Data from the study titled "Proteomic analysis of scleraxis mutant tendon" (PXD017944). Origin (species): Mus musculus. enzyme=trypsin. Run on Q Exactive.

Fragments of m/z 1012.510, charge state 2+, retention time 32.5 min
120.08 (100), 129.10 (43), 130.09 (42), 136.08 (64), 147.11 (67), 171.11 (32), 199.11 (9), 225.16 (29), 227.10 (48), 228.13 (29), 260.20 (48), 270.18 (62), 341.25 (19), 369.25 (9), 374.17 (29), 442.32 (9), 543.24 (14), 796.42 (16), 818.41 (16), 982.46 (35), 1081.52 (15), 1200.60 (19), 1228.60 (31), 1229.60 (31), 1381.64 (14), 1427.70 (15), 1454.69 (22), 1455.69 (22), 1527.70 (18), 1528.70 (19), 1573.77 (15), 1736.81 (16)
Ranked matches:
  IGVVQFSNDVFPEFYLK plus a sodium ion in place of a proton (+21.982 Da), site not determined (0.90)
Protein's organism: Mus musculus
Precursor neutral mass: 2023.005 Da
Fragment assignments:
120.08 100 immonium F
129.10 43 y1-H2O
130.09 42 y1-NH3
136.08 64 immonium Y
147.11 67 y1
171.11 32 b2
199.11 9 int PE-CO
225.16 29 ?
227.10 48 int PE
228.13 29 int VQ
260.20 48 y2
270.18 62 b3
341.25 19 a4
369.25 9 b4
374.17 29 int FPE
442.32 9 ?
543.24 14 ?
796.42 16 y6
818.41 16 ?
982.46 35 b9
1081.52 15 b10
1200.60 19 a11
1228.60 31 b11
1229.60 31 b11 M+1
1381.64 14 ?
1427.70 15 ?
1454.69 22 b13
1455.69 22 b13 M+1
1527.70 18 y12
1528.70 19 y12 M+1
1573.77 15 ?
1736.81 16 ?